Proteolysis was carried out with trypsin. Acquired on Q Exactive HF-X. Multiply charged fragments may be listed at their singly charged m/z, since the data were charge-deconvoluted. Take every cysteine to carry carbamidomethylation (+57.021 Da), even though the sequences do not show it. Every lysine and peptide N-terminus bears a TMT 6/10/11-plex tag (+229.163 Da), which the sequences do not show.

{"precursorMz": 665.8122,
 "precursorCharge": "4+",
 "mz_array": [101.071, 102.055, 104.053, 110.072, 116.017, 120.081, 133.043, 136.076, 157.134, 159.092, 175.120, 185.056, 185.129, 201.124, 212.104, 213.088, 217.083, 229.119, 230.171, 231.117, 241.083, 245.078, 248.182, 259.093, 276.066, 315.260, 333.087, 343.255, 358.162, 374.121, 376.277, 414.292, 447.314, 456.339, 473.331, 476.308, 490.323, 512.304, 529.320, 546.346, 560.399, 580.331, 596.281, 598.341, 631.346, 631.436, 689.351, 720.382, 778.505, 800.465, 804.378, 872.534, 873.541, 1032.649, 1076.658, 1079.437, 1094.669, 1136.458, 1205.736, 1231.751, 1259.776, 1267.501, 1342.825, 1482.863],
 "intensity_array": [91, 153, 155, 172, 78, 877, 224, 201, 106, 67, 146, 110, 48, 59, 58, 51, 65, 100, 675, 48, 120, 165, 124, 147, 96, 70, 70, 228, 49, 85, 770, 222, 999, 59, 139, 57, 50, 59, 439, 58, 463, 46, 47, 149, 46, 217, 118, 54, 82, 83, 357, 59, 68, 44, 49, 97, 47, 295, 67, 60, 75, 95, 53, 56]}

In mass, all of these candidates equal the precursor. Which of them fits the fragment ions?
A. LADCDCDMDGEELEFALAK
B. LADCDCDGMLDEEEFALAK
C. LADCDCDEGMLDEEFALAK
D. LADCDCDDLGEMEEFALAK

The peptide is LADCDCDGMLDEEEFALAK (B). The counts of b and y ions that match are 11 for A, 13 for B, 11 for C and 11 for D.

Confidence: 99%
Interpreted peaks: 102.06 [imm(E)] | 104.05 [imm(M)] | 120.08 [imm(F)] | 133.04 [imm(C(cam))] | 157.13 [internal AL-CO] | 185.13 [internal AL] | 201.12 [internal LD-CO] | 217.08 [internal DE-CO] | 229.12 [internal LD] | 230.17 [tag ion] | 241.08 [internal EE-H2O] | 245.08 [internal DE] | 259.09 [internal EE] | 276.07 [internal DC] | 315.26 [a1] | 333.09 [internal CDG] | 343.26 [b1] | 358.16 [internal LDE] | 374.12 [internal DEE] | 376.28 [y1] | 414.29 [b2] | 447.31 [y2] | 529.32 [b3] | 560.40 [y3] | 631.44 [y4] | 689.35 [b4] | 778.51 [y5] | 804.38 [b5] | 1079.44 [b7] | 1136.46 [b8] | 1267.50 [b9]